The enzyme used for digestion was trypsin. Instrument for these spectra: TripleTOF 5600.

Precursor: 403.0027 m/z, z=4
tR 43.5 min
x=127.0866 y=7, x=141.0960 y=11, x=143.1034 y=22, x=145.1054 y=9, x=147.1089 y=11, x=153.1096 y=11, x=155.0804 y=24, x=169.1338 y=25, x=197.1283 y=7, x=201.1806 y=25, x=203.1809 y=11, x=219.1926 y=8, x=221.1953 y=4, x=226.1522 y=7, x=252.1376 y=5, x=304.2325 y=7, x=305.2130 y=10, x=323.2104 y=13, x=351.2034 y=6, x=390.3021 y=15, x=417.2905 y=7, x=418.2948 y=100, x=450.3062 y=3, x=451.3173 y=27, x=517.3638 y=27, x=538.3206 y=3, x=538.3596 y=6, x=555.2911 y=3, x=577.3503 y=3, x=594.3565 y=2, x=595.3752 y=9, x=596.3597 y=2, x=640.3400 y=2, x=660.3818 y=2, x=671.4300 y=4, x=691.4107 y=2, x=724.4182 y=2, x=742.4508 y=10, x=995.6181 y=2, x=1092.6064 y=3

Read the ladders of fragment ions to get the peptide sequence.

Since the precursor at m/z 403.0027 has charge 4+, its neutral mass is 1607.982 Da.

Take water plus a proton (19.018) as the start and read the y series from the C-terminus:
y1 451.3173: +432.2995 = K(+304.21)
y2 538.3596: +87.0423 = S
y3 595.3752: +57.0156 = G
y4 742.4508: +147.0756 = F
MH+ - last y ion: 866.54 = a gap of unknown composition

b ladder as read from the N-terminus, with a proton (1.007) as the base:
b1 418.2948: +417.2875 = L/I with the terminal +304.21
b2 517.3638: +99.0690 = V
b4 671.4300: +154.0662 = a gap, perhaps G + P

From b 671.4300, y 742.4508 and the neutral mass: 196.12 = a gap, perhaps P + V

These singly charged ions give only part of the sequence: [iTRAQ8plex]-LV[154.0662 Da][196.12 Da]FGSK[iTRAQ8plex]. Any L could be I.

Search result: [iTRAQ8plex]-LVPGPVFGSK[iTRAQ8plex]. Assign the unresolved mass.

Gap 154.0662 -> PG (154.074)
Gap 196.12 -> PV (196.121)
Its calculated mass is 1607.986 Da, and the precursor gives 1607.982.

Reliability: secure, 99%
Fragment assignments: 451.3173 y1 | 538.3596 y2 | 595.3752 y3 | 742.4508 y4 | 596.3597 y9++ | 418.2948 b1 | 517.3638 b2 | 671.4300 b4 | 577.3503 y3-H2O | 724.4182 y4-H2O | 390.3021 a1 | 127.0866 internal PG-CO | 155.0804 internal PG | 169.1338 internal VP-CO | 197.1283 internal VP | 351.2034 internal VPGP | 555.2911 internal PGPVFG | 305.2130 tag ion